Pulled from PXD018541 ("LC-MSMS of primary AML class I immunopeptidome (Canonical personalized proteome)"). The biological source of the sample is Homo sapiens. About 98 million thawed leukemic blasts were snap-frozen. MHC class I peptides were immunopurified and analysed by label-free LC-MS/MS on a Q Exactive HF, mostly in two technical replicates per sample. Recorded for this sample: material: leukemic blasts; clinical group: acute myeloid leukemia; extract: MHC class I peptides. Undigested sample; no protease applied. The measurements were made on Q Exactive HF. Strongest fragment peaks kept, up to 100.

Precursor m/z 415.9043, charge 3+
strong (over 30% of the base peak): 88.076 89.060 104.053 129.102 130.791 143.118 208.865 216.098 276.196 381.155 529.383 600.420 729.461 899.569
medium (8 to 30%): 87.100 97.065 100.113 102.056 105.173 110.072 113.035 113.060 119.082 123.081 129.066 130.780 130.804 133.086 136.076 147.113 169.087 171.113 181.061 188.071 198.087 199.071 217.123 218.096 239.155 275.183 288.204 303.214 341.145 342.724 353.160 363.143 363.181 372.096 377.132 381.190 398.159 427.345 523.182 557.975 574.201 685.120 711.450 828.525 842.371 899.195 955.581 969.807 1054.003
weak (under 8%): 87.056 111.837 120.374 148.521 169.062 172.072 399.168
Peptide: TNMGLEAIIRK [99%]
Modified residues: none
Formula: C53H96N16O16S
Calculated monoisotopic mass: 1244.6911 Da
Intensity explained: 31%
Cleavages seen: 7 of 10
Protein: Nuclear receptor corepressor 2 (NCOR2, Q9Y618)
Protein's organism: Homo sapiens
Observed mass: 1244.691 Da
Matched peaks:
N immonium	87.056
E immonium	102.056
M immonium	104.053
y1-H2O	129.102
y1	147.113
b2-H2O	198.087
b2-NH3	199.071
b2	216.098
y2	303.214
y4	529.383
y5	600.420
y6-H2O	711.450
y6	729.461
y8	899.569